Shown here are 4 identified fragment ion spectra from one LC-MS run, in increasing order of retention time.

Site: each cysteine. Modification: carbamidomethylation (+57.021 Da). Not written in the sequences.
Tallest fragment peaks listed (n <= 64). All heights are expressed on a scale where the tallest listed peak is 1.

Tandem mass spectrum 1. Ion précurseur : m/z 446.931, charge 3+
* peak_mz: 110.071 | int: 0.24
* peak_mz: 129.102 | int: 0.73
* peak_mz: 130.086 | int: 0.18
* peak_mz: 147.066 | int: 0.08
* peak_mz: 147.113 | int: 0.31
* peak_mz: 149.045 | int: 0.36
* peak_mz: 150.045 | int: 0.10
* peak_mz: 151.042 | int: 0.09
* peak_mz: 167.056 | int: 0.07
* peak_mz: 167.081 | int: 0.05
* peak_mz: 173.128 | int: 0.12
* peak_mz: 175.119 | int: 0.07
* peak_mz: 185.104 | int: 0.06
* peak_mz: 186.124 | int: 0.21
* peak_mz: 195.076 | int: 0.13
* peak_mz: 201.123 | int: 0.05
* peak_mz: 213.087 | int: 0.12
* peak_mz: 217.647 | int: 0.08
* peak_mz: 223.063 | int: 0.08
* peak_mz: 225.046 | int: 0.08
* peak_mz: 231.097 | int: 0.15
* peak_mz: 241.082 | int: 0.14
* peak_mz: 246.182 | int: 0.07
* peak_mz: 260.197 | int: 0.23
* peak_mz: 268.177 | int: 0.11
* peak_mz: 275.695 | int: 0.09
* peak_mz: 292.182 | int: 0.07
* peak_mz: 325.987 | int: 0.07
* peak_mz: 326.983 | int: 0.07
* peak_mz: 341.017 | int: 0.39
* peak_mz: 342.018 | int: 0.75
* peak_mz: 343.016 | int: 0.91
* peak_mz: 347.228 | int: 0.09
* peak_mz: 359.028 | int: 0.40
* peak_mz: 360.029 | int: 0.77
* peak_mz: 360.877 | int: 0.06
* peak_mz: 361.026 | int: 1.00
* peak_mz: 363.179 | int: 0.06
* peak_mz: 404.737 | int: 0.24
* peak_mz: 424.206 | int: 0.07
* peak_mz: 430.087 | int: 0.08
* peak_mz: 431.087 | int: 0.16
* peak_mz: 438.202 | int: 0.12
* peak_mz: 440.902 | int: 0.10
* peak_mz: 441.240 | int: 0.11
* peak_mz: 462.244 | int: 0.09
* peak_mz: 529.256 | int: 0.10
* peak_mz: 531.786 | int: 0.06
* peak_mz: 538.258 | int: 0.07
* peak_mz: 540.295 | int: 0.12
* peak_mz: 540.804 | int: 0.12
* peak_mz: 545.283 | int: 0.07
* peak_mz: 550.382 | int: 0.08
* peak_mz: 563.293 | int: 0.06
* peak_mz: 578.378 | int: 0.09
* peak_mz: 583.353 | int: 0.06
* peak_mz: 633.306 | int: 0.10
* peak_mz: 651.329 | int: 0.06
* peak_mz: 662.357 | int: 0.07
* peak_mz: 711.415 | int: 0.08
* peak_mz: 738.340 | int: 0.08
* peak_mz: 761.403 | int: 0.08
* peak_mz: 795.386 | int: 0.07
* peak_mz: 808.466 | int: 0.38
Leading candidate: KRPPVKEEDLK
Estimated confidence: 90%
Next best: none found
Formula: C59H103N17O18
Protein's organism: Bos taurus
Precursor neutral mass: 1337.771 Da
Fragment assignments: 129.10 -> y1-H2O | 130.09 -> y1-NH3 | 147.11 -> y1 | 260.20 -> y2 | 268.18 -> b2-NH3 | 531.79 -> b9-NH3^2 | 540.30 -> b9^2 | 550.38 -> a5 | 578.38 -> b5 | 633.31 -> y5 | 761.40 -> y6
Further peaks fit a co-eluting peptide: EESGKPGAHVTVK/3 at m/z 446.91, with 246.18 -> y2 | 347.23 -> y3 | 583.35 -> y5 | 711.42 -> y7 | 808.47 -> y8

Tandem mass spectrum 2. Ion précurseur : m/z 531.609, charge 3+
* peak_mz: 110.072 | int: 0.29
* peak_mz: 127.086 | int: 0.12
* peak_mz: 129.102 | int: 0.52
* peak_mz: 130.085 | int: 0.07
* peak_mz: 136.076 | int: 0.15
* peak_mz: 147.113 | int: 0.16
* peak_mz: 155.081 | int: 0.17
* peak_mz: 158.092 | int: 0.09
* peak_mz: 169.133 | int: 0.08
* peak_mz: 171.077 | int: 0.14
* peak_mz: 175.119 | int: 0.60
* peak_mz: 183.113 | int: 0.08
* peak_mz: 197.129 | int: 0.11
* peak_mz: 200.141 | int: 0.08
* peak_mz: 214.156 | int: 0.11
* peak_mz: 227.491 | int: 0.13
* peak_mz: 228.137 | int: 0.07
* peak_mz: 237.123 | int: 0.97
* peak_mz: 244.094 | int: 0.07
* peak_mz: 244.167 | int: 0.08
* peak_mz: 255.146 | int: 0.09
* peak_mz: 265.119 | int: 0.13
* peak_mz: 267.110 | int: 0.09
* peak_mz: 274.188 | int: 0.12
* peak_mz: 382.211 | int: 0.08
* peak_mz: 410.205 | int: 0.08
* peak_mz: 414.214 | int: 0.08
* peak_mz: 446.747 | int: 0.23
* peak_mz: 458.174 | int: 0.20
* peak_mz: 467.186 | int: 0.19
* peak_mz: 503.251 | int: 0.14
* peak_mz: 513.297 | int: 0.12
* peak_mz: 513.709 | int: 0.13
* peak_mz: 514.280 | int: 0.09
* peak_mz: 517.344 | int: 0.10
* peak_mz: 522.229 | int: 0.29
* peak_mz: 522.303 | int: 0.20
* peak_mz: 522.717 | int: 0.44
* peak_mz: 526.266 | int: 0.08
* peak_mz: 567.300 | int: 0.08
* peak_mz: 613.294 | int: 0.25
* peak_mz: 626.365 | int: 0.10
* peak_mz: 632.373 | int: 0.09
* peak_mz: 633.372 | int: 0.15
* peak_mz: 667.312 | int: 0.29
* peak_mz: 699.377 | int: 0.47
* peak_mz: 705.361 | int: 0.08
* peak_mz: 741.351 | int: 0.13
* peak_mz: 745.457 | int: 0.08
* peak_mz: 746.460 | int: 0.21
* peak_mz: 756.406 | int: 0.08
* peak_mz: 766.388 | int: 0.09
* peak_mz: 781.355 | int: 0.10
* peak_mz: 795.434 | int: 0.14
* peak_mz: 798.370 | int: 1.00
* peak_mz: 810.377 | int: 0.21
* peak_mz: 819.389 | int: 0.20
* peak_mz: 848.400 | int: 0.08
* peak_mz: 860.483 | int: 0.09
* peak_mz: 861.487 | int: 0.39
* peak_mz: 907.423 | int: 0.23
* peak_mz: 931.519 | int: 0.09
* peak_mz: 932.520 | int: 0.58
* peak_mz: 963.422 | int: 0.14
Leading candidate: TAAHSAQVQPVGEAAR
Estimated confidence: 90%
Next best: none found
Formula: C66H109N23O23
Precursor neutral mass: 1591.805 Da
Fragment assignments: 110.07 -> immonium H | 155.08 -> b2-H2O | 158.09 -> y1-NH3 | 175.12 -> y1 | 414.21 -> y8^2 | 503.25 -> y5 | 667.31 -> b7 | 699.38 -> y7 | 766.39 -> b8

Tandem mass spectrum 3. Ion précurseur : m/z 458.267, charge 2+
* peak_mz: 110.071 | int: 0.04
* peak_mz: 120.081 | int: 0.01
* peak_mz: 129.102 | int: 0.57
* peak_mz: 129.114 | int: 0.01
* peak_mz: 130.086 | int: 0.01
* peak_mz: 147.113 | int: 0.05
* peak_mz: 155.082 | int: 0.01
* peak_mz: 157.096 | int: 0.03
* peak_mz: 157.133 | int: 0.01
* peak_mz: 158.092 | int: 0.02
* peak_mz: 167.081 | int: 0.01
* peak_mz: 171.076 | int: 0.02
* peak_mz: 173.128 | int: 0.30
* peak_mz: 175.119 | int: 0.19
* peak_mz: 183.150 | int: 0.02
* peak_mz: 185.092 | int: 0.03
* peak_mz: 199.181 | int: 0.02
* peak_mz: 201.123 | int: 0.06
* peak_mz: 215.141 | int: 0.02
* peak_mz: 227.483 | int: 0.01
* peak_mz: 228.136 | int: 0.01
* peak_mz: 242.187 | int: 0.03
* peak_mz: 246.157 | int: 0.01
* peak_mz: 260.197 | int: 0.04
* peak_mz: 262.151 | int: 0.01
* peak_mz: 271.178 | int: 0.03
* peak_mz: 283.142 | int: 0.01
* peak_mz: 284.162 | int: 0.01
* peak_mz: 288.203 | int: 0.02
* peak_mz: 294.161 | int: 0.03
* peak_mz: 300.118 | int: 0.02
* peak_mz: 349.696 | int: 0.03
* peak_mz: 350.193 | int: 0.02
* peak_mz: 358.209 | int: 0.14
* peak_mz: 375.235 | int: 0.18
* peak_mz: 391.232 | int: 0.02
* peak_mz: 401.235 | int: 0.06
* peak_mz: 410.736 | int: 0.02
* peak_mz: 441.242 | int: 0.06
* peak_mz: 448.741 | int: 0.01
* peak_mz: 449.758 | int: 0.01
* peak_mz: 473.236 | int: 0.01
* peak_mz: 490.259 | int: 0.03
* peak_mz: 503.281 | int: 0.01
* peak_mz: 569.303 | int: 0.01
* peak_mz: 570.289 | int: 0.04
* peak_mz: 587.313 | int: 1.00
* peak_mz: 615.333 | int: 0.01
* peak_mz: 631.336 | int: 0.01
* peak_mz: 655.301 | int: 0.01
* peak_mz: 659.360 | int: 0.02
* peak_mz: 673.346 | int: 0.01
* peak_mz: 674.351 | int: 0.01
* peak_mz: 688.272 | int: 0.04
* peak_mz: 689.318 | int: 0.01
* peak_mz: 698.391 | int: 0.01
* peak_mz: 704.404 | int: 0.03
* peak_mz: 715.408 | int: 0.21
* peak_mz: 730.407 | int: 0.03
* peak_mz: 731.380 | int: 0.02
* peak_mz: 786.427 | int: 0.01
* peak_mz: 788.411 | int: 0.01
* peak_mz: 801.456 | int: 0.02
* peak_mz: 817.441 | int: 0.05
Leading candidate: SLKPDSLR
Estimated confidence: 99%
Next best: none found
Formula: C39H70N12O13
Precursor neutral mass: 914.519 Da
Fragment assignments: 129.11 -> immonium R | 158.09 -> y1-NH3 | 173.13 -> a2 | 175.12 -> y1 | 201.12 -> b2 | 242.19 -> internal LK | 271.18 -> y2-NH3 | 288.20 -> y2 | 294.16 -> y5^2 | 300.12 -> internal PDS | 349.70 -> y6-NH3^2 | 358.21 -> y6^2 | 375.24 -> y3 | 449.76 -> precursor-NH3^2 | 473.24 -> y4-NH3 | 490.26 -> y4 | 569.30 -> y5-H2O | 570.29 -> y5-NH3 | 587.31 -> y5 | 715.41 -> y6

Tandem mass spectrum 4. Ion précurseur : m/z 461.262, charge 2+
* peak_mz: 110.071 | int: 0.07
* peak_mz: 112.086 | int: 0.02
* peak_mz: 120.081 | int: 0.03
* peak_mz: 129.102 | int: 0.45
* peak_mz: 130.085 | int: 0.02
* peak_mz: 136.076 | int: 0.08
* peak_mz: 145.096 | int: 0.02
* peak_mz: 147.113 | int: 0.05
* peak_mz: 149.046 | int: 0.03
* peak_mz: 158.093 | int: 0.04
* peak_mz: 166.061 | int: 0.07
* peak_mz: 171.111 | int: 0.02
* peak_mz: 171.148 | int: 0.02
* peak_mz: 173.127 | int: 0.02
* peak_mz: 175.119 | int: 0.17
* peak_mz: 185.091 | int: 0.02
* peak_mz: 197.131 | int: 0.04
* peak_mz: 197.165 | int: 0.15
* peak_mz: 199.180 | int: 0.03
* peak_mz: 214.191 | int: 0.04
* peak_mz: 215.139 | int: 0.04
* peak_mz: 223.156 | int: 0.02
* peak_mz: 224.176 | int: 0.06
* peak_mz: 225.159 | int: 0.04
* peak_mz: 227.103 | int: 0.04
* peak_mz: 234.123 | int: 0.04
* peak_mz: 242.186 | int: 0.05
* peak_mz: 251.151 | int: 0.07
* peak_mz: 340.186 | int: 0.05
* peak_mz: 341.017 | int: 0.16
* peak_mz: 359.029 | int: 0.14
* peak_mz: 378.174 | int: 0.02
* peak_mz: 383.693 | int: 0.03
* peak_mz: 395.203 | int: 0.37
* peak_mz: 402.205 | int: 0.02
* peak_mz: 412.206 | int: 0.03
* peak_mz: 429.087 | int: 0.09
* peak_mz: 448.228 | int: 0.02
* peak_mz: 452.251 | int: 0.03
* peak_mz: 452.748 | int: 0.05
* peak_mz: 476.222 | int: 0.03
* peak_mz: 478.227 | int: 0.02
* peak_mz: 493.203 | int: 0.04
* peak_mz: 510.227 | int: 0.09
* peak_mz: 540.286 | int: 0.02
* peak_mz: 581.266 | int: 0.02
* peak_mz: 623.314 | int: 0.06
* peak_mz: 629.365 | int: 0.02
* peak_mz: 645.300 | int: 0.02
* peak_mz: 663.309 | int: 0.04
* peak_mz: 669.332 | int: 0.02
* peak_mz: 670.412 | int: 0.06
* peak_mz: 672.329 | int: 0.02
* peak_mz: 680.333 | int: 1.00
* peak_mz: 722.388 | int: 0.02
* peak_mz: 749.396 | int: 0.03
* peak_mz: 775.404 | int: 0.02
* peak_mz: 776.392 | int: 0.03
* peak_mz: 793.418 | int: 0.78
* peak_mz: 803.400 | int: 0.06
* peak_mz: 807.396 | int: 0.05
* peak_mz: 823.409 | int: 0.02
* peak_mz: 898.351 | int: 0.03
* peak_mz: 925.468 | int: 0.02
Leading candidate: KLGLDGYR
Estimated confidence: 99%
Next best: none found
Formula: C41H68N12O12
Precursor neutral mass: 920.509 Da
Fragment assignments: 112.09 -> immonium R-NH3 | 136.08 -> immonium Y | 158.09 -> y1-NH3 | 171.11 -> internal LG | 175.12 -> y1 | 214.19 -> a2 | 224.18 -> b2-H2O | 225.16 -> b2-NH3 | 242.19 -> b2 | 378.17 -> y3-NH3 | 395.20 -> y3 | 452.25 -> precursor-H2O^2 | 452.75 -> precursor-NH3^2 | 493.20 -> y4-NH3 | 510.23 -> y4 | 623.31 -> y5 | 663.31 -> y6-NH3 | 680.33 -> y6 | 775.40 -> y7-H2O | 776.39 -> y7-NH3 | 793.42 -> y7

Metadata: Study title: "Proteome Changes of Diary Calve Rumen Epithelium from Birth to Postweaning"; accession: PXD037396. Derived from Bos taurus. Sample conditions: strain: Holstein; material: rumen epithelium. Cleavage enzyme: trypsin. Which instrument and fragmentation? Q Exactive HF and HCD.